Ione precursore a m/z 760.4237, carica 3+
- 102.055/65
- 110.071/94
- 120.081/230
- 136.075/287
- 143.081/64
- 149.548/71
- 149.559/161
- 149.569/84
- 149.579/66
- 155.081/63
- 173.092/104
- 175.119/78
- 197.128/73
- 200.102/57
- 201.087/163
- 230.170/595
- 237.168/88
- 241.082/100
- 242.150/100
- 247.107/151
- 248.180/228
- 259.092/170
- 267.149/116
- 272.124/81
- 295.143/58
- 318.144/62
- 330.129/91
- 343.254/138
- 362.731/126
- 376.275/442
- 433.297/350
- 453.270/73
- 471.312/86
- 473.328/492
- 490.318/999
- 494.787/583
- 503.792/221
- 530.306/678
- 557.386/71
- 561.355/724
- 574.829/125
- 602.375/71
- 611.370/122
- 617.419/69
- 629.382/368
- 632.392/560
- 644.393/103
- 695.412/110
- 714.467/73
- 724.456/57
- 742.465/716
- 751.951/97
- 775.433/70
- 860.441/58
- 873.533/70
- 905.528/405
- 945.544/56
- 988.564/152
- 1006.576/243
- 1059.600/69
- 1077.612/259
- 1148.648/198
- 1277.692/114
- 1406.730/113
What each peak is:
376.28: y1
433.30: y2
490.32: y3
561.36: y4
632.39: y5
873.53: y7
343.25: b1
471.31: b2
629.38: b4
742.47: b5
905.53: b6
1006.58: b7
1077.61: b8
1148.65: b9
1277.69: b10
1406.73: b11
611.37: b4-H2O
724.46: b5-H2O
988.56: b7-H2O
1059.60: b8-H2O
714.47: a5
143.08: internal-AA
155.08: internal-TA-H2O
173.09: internal-TA
200.10: internal-QA
201.09: internal-AE
241.08: internal-EE-H2O
242.15: internal-IQ
259.09: internal-EE
272.12: internal-AAE
330.13: internal-AEE
102.06: Imm-E
136.08: Imm-Y
230.17: whole tag
Rank 1: [TMT6plex]-LQGTIYTAAEEIQAAGGK[TMT6plex] [near certain]
Modified residues: a TMT 6/10/11-plex tag on the N-terminus and a TMT 6/10/11-plex tag on K18 | Calculated mass: 2278.2575 Da | Error: -3.6 ppm | Bonds covered: 15 of 17 | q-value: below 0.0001 | Observed mass: 2278.249 Da | Order not fixed by the main ion series: G3-T4, I12-Q13

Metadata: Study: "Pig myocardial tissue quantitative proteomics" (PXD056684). The sample originates from Sus scrofa domesticus. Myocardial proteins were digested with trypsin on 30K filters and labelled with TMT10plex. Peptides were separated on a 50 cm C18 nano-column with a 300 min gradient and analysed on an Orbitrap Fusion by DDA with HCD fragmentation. Sample details: strain: Large White; material: myocardial tissue. Digestion: trypsin. Tandem mass spectra were obtained on Orbitrap Fusion by means of HCD fragmentation.